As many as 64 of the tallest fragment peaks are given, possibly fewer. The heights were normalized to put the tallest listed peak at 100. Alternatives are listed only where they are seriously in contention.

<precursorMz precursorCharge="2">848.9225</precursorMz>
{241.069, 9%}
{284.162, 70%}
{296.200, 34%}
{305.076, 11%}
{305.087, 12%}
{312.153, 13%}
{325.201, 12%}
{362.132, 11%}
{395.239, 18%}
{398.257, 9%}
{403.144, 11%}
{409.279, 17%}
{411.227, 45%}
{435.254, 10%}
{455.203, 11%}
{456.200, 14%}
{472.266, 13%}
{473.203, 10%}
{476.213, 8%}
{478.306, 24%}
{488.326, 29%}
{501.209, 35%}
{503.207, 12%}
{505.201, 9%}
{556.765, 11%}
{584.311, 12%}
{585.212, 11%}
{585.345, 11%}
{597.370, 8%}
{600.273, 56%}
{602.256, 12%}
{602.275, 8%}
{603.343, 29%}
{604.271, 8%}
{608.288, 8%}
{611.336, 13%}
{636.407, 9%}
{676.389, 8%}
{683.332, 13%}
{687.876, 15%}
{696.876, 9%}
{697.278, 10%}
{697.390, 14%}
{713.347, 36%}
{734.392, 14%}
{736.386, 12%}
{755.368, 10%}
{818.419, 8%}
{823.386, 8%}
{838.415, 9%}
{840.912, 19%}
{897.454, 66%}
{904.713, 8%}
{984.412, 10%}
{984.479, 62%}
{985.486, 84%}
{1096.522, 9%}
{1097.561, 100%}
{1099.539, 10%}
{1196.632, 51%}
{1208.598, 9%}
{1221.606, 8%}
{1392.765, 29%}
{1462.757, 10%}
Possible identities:
1. (ac)-M(ox)DPVVLSYMDSLLR (almost certain, 99%)
Modified residues: acetylation on the N-terminus and oxidation on M1
Molecular formula: C74H121N17O24S2
Error: +5.5 ppm
Intensity explained: 47%
Bond coverage: 8 of 13
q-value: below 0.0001
From protein: Sentrin-specific protease 8 (SENP8, Q96LD8)
Location: 1-14
Precursor neutral mass: 1695.830 Da
Residues the ladder does not order: M1-D2, P3-V4, S11-R14
Marked peaks:
{241.069, 9%} = ?
{284.162, 70%} = ?
{296.200, 34%} = ?
{305.076, 11%} = b2
{305.087, 12%} = ?
{312.153, 13%} = internal DPV
{325.201, 12%} = ?
{362.132, 11%} = ?
{395.239, 18%} = ?
{398.257, 9%} = ?
{403.144, 11%} = ?
{409.279, 17%} = internal PVVL
{411.227, 45%} = ?
{435.254, 10%} = ?
{455.203, 11%} = ?
{456.200, 14%} = ?
{472.266, 13%} = ?
{473.203, 10%} = a4
{476.213, 8%} = ?
{478.306, 24%} = ?
{488.326, 29%} = y4
{501.209, 35%} = b4
{503.207, 12%} = ?
{505.201, 9%} = ?
{556.765, 11%} = ?
{584.311, 12%} = ?
{585.212, 11%} = ?
{585.345, 11%} = y5-H2O
{597.370, 8%} = ?
{600.273, 56%} = b5
{602.256, 12%} = ?
{602.275, 8%} = ?
{603.343, 29%} = y5
{604.271, 8%} = ?
{608.288, 8%} = ?
{611.336, 13%} = ?
{636.407, 9%} = ?
{676.389, 8%} = ?
{683.332, 13%} = ?
{687.876, 15%} = y12-H2O^2+
{696.876, 9%} = y12^2+
{697.278, 10%} = ?
{697.390, 14%} = ?
{713.347, 36%} = b6
{734.392, 14%} = y6
{736.386, 12%} = b7-CH4SO
{755.368, 10%} = ?
{818.419, 8%} = ?
{823.386, 8%} = ?
{838.415, 9%} = ?
{840.912, 19%} = ?
{897.454, 66%} = y7
{904.713, 8%} = ?
{984.412, 10%} = ?
{984.479, 62%} = y8
{985.486, 84%} = ?
{1096.522, 9%} = ?
{1097.561, 100%} = y9
{1099.539, 10%} = ?
{1196.632, 51%} = y10
{1208.598, 9%} = ?
{1221.606, 8%} = ?
{1392.765, 29%} = y12
{1462.757, 10%} = ?

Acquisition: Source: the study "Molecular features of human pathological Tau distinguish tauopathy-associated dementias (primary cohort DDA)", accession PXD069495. The sample derives from Homo sapiens. Experimental condition: material: cerebral cortex; clinical group: Alzheimer disease; extract: sarkosyl-insoluble fraction. Enzymatic digestion was performed using trypsin. For these measurements the instrument was timsTOF Pro.